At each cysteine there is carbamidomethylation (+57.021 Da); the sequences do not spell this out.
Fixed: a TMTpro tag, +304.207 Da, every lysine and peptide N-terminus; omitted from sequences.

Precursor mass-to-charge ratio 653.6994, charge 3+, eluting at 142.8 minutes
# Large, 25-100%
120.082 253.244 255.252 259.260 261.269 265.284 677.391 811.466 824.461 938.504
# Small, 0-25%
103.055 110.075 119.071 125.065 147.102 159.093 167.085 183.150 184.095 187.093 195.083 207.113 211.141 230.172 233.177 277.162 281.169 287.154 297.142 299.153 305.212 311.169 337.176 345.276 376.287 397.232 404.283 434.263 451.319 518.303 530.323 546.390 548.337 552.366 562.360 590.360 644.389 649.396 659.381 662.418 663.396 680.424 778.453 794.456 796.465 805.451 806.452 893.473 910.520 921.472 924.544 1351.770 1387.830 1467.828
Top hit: VWSFNPIMQTK
Conf.: 90%
Close rivals: nothing close
Mods: only the fixed ones
Calculated mass: 1958.0945 Da
Mass error: -9.2 ppm
Backbone bonds with an ion: 10 of 10
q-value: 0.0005
Peak annotations: 120.082 is imm(F) | 159.093 is imm(W) | 305.212 is intact tag | 376.287 is a1 | 397.232 is y4-H2O^2 | 404.283 is b1 | 451.319 is y1 | 552.366 is y2 | 562.360 is a2 | 590.360 is b2 | 649.396 is a3 | 659.381 is b3-H2O | 662.418 is y3-H2O | 663.396 is y3-NH3 | 677.391 is b3 | 680.424 is y3 | 796.465 is a4 | 806.452 is b4-H2O | 811.466 is y4 | 824.461 is b4 | 921.472 is b5-NH3 | 924.544 is y5 | 938.504 is b5

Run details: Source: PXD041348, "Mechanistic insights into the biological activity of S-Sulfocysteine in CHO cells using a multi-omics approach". Derived from Cricetulus griseus. Conditions of this sample: run type: fraction series; strain: CHO-K1 GS; material: cells; extract: tryptic peptides, high pH reversed-phase fraction; fraction: fraction 4. Cleaved with trypsin. Mass spectrometer: timsTOF Pro.